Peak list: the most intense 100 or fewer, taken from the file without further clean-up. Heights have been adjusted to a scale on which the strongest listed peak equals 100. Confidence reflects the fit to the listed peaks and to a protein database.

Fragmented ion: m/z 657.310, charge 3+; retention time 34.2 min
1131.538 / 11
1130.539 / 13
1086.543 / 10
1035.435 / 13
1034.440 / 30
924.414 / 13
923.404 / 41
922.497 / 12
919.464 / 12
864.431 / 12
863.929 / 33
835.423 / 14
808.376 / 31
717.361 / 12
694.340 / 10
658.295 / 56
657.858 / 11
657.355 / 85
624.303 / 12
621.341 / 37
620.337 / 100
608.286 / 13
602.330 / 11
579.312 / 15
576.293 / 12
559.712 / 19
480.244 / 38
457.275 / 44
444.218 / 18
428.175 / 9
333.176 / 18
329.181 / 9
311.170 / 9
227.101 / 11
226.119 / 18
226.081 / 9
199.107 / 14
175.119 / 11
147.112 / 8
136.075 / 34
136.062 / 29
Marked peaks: 147.112 [y1+ +K], 333.176 [y3+ +GE], 480.244 [y4+ +F], 579.312 [y5+ +V], 694.340 [y6+ +D], 808.376 [y7+ +N], 923.404 [y8+ +D], 457.275 [b5+], 620.337 [b6+ +Y], 1034.440 [y9-NH3+], 199.107 [b2-NH3+], 602.330 [b6-H2O+], 329.181 [SVAA internal], 428.175 [PSDQ internal], 136.075 [imm(Y)], 621.341 [b6+ isotope], 924.414 [y8+ isotope], 1035.435 [y9-NH3+ isotope]
Candidate sequences: {"KSVAAYPSDQDNDVFGEK": 0.99}
Modified residues: none | Elemental formula: C85H128N22O32 | Calculated mass: 1968.9065 Da | Explained intensity: 52% | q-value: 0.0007 | Source protein: N-terminal acetyltransferase A complex subunit NAT1 (NAT1, P12945) | Location: 667-684 | Termini: one end was not made by the enzyme

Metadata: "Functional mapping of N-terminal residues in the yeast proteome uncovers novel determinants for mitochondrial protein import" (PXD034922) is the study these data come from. The origin of the sample is Saccharomyces cerevisiae. Sample details: strain: BY4741; material: cells; genotype: ARD1-protein A tagged; treatment: bait Ard1p (NatA); extract: IgG affinity purification of translating ribosomes (sel-TRAP). Proteins were proteolysed with trypsin. The instrument in this experiment was Q Exactive; ions were fragmented by HCD.